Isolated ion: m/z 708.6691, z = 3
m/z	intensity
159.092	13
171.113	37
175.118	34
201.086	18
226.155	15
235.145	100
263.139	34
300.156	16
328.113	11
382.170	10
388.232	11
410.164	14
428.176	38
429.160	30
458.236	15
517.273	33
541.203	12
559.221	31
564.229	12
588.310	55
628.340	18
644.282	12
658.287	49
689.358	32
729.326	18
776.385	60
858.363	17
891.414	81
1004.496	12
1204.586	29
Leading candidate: YVPGGTDMVAELDSTAENVR
Est. probability: 0.99
PTMs: none; Chemical formula: C89H142N24O34S; Precursor mass error: +0.6 ppm; Backbone bonds with an ion: 10 of 19; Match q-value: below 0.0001; Species: Caulobacter vibrioides; Order not fixed by the main ion series: Y1-V2, P3-V9, A10-E11, N18-V19
Explained peaks:
171.113  internal-VA
175.118  y1
201.086  internal-AE
235.145  a2
263.139  b2
300.156  internal-VAE
388.232  y3
428.176  internal-PGGTD
517.273  y4
559.221  internal-PGGTDM
588.310  y5
689.358  y6
776.385  y7
891.414  y8
1004.496  y9
1204.586  y11

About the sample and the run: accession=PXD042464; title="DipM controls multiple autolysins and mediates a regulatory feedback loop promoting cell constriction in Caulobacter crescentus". The sample was taken from Caulobacter vibrioides. Enzymatic digestion was performed using trypsin. The instrument was Q Exactive Plus, and the fragmentation method was HCD.